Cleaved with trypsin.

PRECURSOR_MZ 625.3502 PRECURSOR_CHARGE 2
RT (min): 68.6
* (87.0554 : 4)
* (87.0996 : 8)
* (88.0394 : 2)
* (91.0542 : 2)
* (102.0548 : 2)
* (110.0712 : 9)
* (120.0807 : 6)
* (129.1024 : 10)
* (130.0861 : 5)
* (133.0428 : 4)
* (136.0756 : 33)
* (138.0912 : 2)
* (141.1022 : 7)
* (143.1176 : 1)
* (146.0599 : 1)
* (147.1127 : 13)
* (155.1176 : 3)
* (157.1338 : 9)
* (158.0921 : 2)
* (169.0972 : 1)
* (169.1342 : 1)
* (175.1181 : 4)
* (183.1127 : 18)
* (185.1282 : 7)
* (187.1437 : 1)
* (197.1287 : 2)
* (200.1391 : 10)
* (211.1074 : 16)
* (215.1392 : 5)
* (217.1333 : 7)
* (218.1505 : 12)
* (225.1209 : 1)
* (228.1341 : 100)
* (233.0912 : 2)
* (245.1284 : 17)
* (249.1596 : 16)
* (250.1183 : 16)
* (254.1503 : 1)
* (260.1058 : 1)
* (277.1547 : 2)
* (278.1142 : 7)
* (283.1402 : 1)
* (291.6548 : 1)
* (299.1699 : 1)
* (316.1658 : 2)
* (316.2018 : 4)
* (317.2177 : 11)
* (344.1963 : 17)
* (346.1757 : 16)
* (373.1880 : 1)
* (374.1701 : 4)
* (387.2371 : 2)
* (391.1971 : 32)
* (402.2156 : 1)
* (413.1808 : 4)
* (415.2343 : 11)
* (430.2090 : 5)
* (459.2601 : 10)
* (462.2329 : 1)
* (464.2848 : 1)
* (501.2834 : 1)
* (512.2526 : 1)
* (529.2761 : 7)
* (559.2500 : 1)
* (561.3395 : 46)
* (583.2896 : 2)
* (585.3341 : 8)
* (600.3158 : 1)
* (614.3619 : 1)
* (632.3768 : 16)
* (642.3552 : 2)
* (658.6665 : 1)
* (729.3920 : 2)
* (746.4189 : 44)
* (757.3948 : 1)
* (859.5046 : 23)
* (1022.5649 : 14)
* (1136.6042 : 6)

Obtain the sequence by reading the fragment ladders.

For precursor m/z 625.3502 and charge 2+: neutral mass 1248.686 Da.

y series, read from the C-terminus, starting from water plus a proton (19.018):
y1 147.1127: +128.0949 = K
y2 218.1505: +71.0378 = A
y3 317.2177: +99.0672 = V
y4 464.2848: +147.0671 = F
y5 561.3395: +97.0547 = P
y6 632.3768: +71.0373 = A
y7 746.4189: +114.0421 = N
y8 859.5046: +113.0857 = L/I
y9 1022.5649: +163.0603 = Y
y10 1136.6042: +114.0393 = N
Intact peptide (MH+) less the final y ion: 113.09 = L/I

b series, N-terminal end first, starting from the mass of a proton (1.007):
b2 228.1341: +227.1268 = perhaps A + R, or L/I + N, or Q + V (order unknown)
b3 391.1971: +163.0630 = Y

Match = INYINAPFVAK, mass (calc.) = 1248.687 Da. The masses do not tell L from I, so that choice is not read from the ladders.

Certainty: high, 99%
Marked peaks:
  147.1127 y1 +K
  218.1505 y2 +A
  317.2177 y3 +V
  464.2848 y4 +F
  561.3395 y5 +P
  632.3768 y6 +A
  746.4189 y7 +N
  859.5046 y8 +I
  1022.5649 y9 +Y
  1136.6042 y10 +N
  228.1341 b2 +IN
  391.1971 b3 +Y
  129.1024 y1-H2O
  130.0861 y1-NH3
  729.3920 y7-NH3
  211.1074 b2-NH3
  373.1880 b3-H2O
  374.1701 b3-NH3
  600.3158 b5-H2O
  200.1391 a2
  141.1022 internal-AP-CO
  169.0972 internal-AP
  217.1333 internal-PF-CO
  245.1284 internal-PF
  249.1596 internal-YI-CO
  250.1183 internal-NY-CO
  277.1547 internal-YI
  278.1142 internal-NY
  283.1402 internal-NAP
  299.1699 internal-INA
  316.1658 internal-APF
  344.1963 internal-PFV
  415.2343 internal-APFV
  430.2090 internal-NAPF
  462.2329 internal-YINA
  87.0554 imm. N
  120.0807 imm. F
  136.0756 imm. Y